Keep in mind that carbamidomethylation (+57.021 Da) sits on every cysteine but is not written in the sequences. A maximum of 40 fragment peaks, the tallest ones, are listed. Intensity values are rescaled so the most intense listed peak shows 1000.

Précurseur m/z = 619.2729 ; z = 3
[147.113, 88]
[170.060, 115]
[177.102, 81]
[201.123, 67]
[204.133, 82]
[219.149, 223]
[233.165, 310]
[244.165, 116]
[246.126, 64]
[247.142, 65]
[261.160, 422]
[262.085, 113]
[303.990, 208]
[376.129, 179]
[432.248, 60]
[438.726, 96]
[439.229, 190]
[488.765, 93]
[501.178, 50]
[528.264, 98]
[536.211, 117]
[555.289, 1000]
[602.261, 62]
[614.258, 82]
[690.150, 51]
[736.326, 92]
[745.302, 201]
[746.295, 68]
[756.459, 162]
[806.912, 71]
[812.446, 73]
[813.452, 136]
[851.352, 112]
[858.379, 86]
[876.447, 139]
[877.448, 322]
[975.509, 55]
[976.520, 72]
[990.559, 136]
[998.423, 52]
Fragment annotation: 147.113: y1, 261.160: y2, 501.178: b4, 536.211: y4, 614.258: b5, 736.326: y6, 745.302: b6, 851.352: y7, 858.379: b7, 998.423: y8
Best hit: M(+15.99)HESLMLFDSICN(+0.98)NK (medium); M(+15.99)HESLMLFDSICNN(+0.98)K (very low)
The fragments leave the site open.
Source protein: Guanine nucleotide-binding protein G(o) subunit alpha (GNAO1, P08239)
Location: 244-258
Taxon: Bos taurus

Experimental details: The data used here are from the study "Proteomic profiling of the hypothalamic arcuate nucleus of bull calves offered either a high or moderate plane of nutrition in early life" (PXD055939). The sample comes from Bos taurus. Sample conditions: material: hypothalamic arcuate nucleus. Protease used: trypsin. MS2 spectra: HCD, acquired on Q Exactive HF.